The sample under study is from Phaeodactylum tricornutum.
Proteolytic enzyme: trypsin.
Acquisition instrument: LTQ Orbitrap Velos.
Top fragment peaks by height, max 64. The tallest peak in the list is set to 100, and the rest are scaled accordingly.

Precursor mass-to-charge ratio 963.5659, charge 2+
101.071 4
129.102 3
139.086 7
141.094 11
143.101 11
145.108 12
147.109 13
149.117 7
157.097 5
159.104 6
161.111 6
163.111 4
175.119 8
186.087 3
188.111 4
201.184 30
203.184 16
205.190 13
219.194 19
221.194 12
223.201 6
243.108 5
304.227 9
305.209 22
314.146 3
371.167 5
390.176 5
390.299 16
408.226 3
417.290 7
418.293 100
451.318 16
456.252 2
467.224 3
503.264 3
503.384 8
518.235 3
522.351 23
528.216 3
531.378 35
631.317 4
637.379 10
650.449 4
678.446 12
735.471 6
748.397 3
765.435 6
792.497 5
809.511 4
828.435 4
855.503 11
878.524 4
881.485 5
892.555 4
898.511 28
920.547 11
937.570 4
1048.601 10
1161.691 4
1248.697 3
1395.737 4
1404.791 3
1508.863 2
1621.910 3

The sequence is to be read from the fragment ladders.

Precursor (2+) at m/z 963.5659: neutral mass 1925.117 Da.

y-ion ladder, read starting at the C-terminus, from H2O plus a proton (19.018):
y1 451.318: +432.300 = K(+304.21)
y2 522.351: +71.033 = A
y3 637.379: +115.028 = D
y4 765.435: +128.056 = Q
y5 878.524: +113.089 = L/I
y ion 1248.697: +370.173 = a gap that this step does not resolve
y ion 1508.863: +260.166 = a gap (could be F + L/I, in either order)
Mass difference, last y ion to MH+: 417.26 = L/I with the terminal +304.21

The b-ion series, read from the N-terminus, with a start of 1.007 (one proton):
b1 418.293: +417.286 = L/I with the terminal +304.21
b2 531.378: +113.085 = L/I
b3 678.446: +147.068 = F
b4 735.471: +57.025 = G
b5 792.497: +57.026 = G
b6 920.547: +128.050 = Q
b7 1048.601: +128.054 = Q
b8 1161.691: +113.090 = L/I
b10 1404.791: +243.100 = a gap (could be D + Q, or E + N, or G + W, in either order)
Spacing between the final b ion and MH+ minus water: 503.32 = a gap (could be A + K(+304.21), in either order)

The peptide comes out as (itraq8)-LIFGGQQLQDAK(itraq8), calculated mass 1925.120 Da. The masses do not tell L from I, so that choice is not read from the ladders.

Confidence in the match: confident, 99%
Assignments:
451.318 → y1
522.351 → y2
637.379 → y3
765.435 → y4
878.524 → y5
1248.697 → y9
1395.737 → y10
1508.863 → y11
418.293 → b1
531.378 → b2
678.446 → b3
735.471 → b4
792.497 → b5
920.547 → b6
1048.601 → b7
1161.691 → b8
1404.791 → b10
390.299 → a1
503.384 → a2
650.449 → a3
892.555 → a6
186.087 → internal-GQ
243.108 → internal-GGQ
314.146 → internal-GQQ
371.167 → internal-GGQQ
390.176 → internal-FGGQ
101.071 → imm Q
305.209 → cleaved tag